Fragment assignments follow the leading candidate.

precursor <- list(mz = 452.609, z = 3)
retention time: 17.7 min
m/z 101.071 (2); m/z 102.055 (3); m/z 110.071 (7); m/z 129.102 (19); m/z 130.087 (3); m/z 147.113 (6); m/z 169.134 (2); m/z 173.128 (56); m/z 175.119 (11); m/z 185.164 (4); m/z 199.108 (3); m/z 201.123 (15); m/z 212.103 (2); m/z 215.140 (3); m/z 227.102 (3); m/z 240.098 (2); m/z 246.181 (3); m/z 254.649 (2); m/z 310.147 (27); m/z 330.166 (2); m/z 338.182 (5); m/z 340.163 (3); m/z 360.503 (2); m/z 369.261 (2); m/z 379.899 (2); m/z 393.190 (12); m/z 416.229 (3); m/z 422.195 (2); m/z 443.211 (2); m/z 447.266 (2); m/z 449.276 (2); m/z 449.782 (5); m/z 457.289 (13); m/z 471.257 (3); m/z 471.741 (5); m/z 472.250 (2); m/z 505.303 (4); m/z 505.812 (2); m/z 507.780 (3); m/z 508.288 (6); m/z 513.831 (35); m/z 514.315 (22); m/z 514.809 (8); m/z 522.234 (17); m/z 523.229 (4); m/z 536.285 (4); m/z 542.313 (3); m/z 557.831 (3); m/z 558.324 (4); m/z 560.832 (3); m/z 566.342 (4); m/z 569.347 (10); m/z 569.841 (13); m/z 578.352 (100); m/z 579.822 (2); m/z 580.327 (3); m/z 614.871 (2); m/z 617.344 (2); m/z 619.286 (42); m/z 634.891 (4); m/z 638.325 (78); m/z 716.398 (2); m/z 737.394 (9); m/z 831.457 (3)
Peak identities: y1+ = 147.113, y2+ = 246.181, y9++ = 457.289, y10++ = 513.831, y11++ = 578.352, y12++ = 634.891, b2+ = 201.123, b3+ = 330.166, y1-H2O+ = 129.102, y1-NH3+ = 130.087, y11-H2O++ = 569.347, y11-NH3++ = 569.841, a2+ = 173.128, imm E = 102.055
Call: SLEIGRAGLGRVK - 99%
PTMs: none
Formula: C58H106N20O17
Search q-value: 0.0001
Measured neutral mass: 1354.805 Da

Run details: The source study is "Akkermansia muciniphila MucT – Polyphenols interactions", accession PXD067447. The analysed material came from Akkermansia muciniphila ATCC BAA-835. Conditions of this sample: strain: MucT (ATCC BAA-835); material: cells; medium: basal medium; treatment: vehicle control; time: 21 h. Protease for the digest: trypsin. MS instrument: Orbitrap Exploris 480 | fragmentation: HCD.